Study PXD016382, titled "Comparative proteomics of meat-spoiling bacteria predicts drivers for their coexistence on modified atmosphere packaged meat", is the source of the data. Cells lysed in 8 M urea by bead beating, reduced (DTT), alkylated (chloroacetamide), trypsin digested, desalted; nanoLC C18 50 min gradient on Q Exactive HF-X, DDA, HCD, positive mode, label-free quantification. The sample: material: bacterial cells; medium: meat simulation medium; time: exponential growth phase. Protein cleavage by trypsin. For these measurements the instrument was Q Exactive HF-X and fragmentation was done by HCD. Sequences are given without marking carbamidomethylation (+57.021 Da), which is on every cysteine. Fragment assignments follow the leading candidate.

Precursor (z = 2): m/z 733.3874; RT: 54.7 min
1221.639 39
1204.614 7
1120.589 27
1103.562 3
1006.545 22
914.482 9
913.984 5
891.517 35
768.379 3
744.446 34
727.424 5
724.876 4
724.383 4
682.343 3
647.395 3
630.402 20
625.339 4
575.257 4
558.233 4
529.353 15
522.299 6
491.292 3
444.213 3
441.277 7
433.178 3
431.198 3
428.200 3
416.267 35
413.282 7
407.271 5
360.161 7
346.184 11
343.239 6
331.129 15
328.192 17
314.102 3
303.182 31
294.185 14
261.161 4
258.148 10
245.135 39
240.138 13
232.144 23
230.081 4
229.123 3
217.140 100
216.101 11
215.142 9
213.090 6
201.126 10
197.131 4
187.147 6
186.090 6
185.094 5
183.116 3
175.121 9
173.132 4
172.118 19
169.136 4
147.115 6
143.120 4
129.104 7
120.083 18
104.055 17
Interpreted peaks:
y1	175.121
y2	232.144
y3	303.182
y4	416.267
y5	529.353
y6	630.402
y7	744.446
y8	891.517
y9	1006.545
y10	1120.589
y11	1221.639
b2	245.135
b3	346.184
b5	575.257
y7-NH3	727.424
y10-NH3	1103.562
y11-NH3	1204.614
b5-NH3	558.233
a2	217.140
prec-H2O^2+	724.383
prec-NH3^2+	724.876
int(LT-CO)	187.147
int(LT-H2O)	197.131
int(LT)	215.142
int(TN)	216.101
int(ND)	230.081
int(TND)	331.129
int(LTND)	444.213
imm(M)	104.055
imm(F)	120.083
Candidate: MLTNDFNTILAGR - almost certain, 99%
Calculated monoisotopic mass: 1464.7395 Da; Share of listed intensity explained: 72%; Cleavages seen: 11 of 12; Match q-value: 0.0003; Neutral mass: 1464.760 Da; Order not fixed by the main ion series: M1-L2